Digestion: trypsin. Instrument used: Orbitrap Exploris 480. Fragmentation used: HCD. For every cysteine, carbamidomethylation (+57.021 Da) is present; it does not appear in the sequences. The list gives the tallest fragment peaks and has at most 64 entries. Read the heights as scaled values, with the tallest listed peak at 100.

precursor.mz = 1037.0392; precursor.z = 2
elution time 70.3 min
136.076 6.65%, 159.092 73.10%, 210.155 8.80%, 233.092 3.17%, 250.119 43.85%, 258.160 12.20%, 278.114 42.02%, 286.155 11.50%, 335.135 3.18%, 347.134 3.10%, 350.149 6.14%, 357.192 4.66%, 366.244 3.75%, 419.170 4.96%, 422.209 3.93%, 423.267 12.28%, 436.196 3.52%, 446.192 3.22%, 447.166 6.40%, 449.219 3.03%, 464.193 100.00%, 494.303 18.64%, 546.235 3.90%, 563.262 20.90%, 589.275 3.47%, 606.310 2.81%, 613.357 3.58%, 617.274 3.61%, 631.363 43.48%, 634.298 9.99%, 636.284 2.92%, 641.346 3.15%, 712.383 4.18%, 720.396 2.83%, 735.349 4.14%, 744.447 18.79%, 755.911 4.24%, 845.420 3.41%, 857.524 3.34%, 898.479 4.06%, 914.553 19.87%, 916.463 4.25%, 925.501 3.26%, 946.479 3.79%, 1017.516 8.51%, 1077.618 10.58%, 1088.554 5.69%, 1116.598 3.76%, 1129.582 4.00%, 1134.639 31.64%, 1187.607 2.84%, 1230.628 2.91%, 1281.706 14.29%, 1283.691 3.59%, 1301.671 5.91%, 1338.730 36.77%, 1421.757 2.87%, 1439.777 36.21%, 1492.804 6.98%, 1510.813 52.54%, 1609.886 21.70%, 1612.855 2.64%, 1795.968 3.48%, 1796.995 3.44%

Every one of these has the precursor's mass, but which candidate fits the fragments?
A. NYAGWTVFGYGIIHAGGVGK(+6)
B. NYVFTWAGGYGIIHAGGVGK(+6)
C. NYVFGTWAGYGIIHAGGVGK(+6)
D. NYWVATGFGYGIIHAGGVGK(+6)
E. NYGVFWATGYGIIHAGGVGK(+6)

D
Counting the matched b and y ions gives 15 for A, 13 for B, 14 for C, 24 for D and 15 for E.

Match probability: 0.99
Labelled peaks: 136.076 imm(Y), 159.092 imm(W), 210.155 y2, 250.119 a2, 258.160 WV-28 internal, 278.114 b2, 286.155 WV internal, 350.149 YW internal, 357.192 WVA internal, 366.244 y4, 423.267 y5, 436.196 a3, 447.166 b3-17, 449.219 YWV internal, 464.193 b3, 494.303 y6, 546.235 b4-17, 563.262 b4, 617.274 b5-17, 631.363 y7, 634.298 b5, 720.396 y15^2, 735.349 b6, 744.447 y8, 755.911 y16^2, 845.420 b16-18^2, 857.524 y9, 898.479 y18^2, 914.553 y10, 1077.618 y11, 1134.639 y12, 1281.706 y13, 1338.730 y14, 1421.757 y15-18, 1439.777 y15, 1492.804 y16-18, 1510.813 y16, 1609.886 y17, 1795.968 y18